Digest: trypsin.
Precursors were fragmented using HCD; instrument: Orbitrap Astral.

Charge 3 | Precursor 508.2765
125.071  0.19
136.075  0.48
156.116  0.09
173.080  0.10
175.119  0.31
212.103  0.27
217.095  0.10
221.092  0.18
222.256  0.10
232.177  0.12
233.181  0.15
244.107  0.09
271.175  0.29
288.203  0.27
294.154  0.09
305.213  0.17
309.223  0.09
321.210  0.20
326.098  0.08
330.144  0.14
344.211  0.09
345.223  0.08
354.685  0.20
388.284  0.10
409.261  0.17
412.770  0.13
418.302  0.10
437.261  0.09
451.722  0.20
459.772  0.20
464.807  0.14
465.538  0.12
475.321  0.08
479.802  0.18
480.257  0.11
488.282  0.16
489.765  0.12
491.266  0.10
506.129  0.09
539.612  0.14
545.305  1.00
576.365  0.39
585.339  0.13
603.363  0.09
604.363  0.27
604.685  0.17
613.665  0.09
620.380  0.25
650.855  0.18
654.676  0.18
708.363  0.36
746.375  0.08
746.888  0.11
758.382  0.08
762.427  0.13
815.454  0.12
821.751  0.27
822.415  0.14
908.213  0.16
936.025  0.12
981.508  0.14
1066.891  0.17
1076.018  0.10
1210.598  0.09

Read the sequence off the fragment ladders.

Precursor at m/z 508.2765 and 3+, hence neutral mass 1521.808 Da.

y series (read from the C-terminus; start 19.018, water plus a proton):
y1 175.119: +156.101 = R
y2 288.203: +113.084 = L/I
y4 488.282: +200.079 = tentatively A + E, order unknown
y5 545.305: +57.023 = G
y6 708.363: +163.058 = Y
y7 822.415: +114.052 = N
What remains between the final y ion and the whole peptide (MH+)? 700.40 = a stretch that the mass alone does not identify

The b ions, taken from the N-terminus, build up from a proton (1.007):
b1 418.302: +417.295 = L/I with the terminal +304.21
b2 475.321: +57.019 = G
b3 604.363: +129.042 = E
b5 815.454: +211.091 = tentatively N + P, order unknown

Across the two ladders, b 604.363 to the complement of y 822.415: 97.04 = P

Partial sequence: [TMTpro]-LGEPNYG[200.079 Da]LR. Any L could be I.

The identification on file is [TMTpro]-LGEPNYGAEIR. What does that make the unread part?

The gap of 200.079 is AE, calculated 200.080.
Whole peptide: calculated 1521.811 Da, measured 1521.808.

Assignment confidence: high, 99%
Matched peaks: 136.075 -> immonium Y, 175.119 -> y1, 212.103 -> internal PN, 221.092 -> internal YG, 271.175 -> y2-NH3, 288.203 -> y2, 305.213 -> intact tag, 354.685 -> y6 2+, 418.302 -> b1, 451.722 -> y8-NH3 2+, 475.321 -> b2, 488.282 -> y4, 545.305 -> y5, 576.365 -> a3, 604.363 -> b3, 708.363 -> y6, 815.454 -> b5, 822.415 -> y7